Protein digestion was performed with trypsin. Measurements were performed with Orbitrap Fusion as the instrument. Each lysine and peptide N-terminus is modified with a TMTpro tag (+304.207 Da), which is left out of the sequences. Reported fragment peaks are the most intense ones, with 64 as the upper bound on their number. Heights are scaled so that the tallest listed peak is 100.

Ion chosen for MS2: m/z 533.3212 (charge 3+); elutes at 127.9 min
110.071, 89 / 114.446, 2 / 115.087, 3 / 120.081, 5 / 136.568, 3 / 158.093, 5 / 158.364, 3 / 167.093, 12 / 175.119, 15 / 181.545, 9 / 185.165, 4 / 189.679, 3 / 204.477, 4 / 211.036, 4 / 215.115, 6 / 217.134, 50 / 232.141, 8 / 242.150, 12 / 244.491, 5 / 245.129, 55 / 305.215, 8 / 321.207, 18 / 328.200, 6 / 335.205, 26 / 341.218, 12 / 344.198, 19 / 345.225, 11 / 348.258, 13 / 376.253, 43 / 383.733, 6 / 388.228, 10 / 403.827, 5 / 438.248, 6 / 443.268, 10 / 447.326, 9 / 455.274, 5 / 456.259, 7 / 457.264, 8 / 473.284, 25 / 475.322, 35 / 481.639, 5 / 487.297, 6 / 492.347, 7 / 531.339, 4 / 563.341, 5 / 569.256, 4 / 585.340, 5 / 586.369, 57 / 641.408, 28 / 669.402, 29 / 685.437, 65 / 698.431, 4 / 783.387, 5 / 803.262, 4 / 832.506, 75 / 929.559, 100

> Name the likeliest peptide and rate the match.
AVGHPFVIQLGR [0.99]

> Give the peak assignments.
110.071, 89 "Imm-H" / 114.446, 2 "?" / 115.087, 3 "?" / 120.081, 5 "Imm-F" / 136.568, 3 "?" / 158.093, 5 "y1-NH3" / 158.364, 3 "?" / 167.093, 12 "?" / 175.119, 15 "y1" / 181.545, 9 "?" / 185.165, 4 "?" / 189.679, 3 "?" / 204.477, 4 "?" / 211.036, 4 "?" / 215.115, 6 "y2-NH3" / 217.134, 50 "internal-PF-CO" / 232.141, 8 "y2" / 242.150, 12 "internal-IQ" / 244.491, 5 "?" / 245.129, 55 "internal-PF" / 305.215, 8 "intact tag" / 321.207, 18 "?" / 328.200, 6 "y3-NH3" / 335.205, 26 "b4++" / 341.218, 12 "internal-VIQ" / 344.198, 19 "internal-PFV" / 345.225, 11 "y3" / 348.258, 13 "a1" / 376.253, 43 "b1" / 383.733, 6 "b5++" / 388.228, 10 "?" / 403.827, 5 "?" / 438.248, 6 "?" / 443.268, 10 "?" / 447.326, 9 "a2" / 455.274, 5 "y4-H2O" / 456.259, 7 "y4-NH3" / 457.264, 8 "b6++" / 473.284, 25 "y4" / 475.322, 35 "b2" / 481.639, 5 "?" / 487.297, 6 "?" / 492.347, 7 "?" / 531.339, 4 "?" / 563.341, 5 "b8++" / 569.256, 4 "?" / 585.340, 5 "internal-PFVIQ" / 586.369, 57 "y5" / 641.408, 28 "a4" / 669.402, 29 "b4" / 685.437, 65 "y6" / 698.431, 4 "?" / 783.387, 5 "?" / 803.262, 4 "?" / 832.506, 75 "y7" / 929.559, 100 "y8"

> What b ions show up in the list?
b1, b2, b4, b5, b6 and b8.